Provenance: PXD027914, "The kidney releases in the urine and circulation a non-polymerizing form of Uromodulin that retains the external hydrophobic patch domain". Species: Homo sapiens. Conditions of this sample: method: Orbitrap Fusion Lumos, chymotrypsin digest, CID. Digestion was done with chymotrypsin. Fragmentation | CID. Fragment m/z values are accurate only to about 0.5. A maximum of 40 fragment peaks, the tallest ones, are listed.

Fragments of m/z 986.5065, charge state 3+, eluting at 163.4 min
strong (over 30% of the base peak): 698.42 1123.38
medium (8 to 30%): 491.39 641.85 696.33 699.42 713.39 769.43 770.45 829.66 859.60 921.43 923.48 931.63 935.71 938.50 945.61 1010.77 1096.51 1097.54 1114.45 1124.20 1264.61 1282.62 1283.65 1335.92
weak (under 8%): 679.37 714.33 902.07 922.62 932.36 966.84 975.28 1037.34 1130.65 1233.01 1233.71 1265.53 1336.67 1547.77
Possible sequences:
* IEENNLPGAPILN[Deamidated]LSVWDPDAPQNARL - 80%
* anything else - 20%
Measured neutral mass: 2956.498 Da
Assigned peaks:
| m/z | ion |
|---|---|
| 698.42 | y6 |
| 769.43 | y7 |
| 491.39 | y9++ |
| 1096.51 | y10 |
| 1282.62 | y11 |
| 641.85 | y11++ |
| 1010.77 | y18++ |
| 1123.38 | y21++ |
| 713.39 | b6 |
| 938.50 | b9 |
| 931.63 | b17++ |
| 1335.92 | b25++ |
| 1264.61 | y11-H2O |
| 696.33 | b6-NH3 |
| 921.43 | b9-NH3 |
| 829.66 | b16-H2O++ |
| 1233.71 | a12 |
| 699.42 | y6 iso1 |
| 714.33 | b6 iso1 |
| 770.45 | y7 iso1 |
| 1097.54 | y10 iso1 |
| 1265.53 | y11-H2O iso1 |
| 1283.65 | y11 iso1 |